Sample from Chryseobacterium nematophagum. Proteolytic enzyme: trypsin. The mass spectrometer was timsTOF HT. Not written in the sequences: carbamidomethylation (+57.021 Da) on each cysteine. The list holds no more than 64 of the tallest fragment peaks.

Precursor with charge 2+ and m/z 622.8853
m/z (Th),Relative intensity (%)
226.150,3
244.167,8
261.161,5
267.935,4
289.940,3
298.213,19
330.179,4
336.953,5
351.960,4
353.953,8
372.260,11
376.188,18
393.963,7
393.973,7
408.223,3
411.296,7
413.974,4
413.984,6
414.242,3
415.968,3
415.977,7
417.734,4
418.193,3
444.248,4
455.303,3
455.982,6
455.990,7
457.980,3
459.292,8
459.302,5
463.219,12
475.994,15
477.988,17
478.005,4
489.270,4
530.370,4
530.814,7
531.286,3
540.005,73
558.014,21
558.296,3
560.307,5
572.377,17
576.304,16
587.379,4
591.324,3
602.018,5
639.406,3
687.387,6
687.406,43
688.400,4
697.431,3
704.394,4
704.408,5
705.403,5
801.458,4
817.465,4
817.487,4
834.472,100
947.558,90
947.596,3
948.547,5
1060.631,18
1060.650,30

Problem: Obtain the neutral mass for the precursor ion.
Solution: 1243.756 Da, found by subtracting 1.00728 from the m/z and multiplying the difference by 2.

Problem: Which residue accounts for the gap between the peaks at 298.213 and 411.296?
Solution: Difference 113.083, in line with leucine or isoleucine (L/I) (residue mass 113.084).

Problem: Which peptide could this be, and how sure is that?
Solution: ALILFDLSKPK
Probability correct: 99%
Runners-up: none

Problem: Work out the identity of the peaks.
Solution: 244.167 = y2, 261.161 = internal LF, 298.213 = b3, 372.260 = y3, 376.188 = internal LFD, 411.296 = b4, 417.734 = y7++, 444.248 = internal DLSK, 459.292 = y4, 463.219 = internal FDLS, 489.270 = internal ILFD, 572.377 = y5, 687.406 = y6, 834.472 = y7, 947.558 = y8, 1060.631 = y9

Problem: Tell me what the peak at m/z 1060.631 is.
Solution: Assignment for m/z 1060.631: y9, i.e. the last 9 residues (ILFDLSKPK), charge 1+.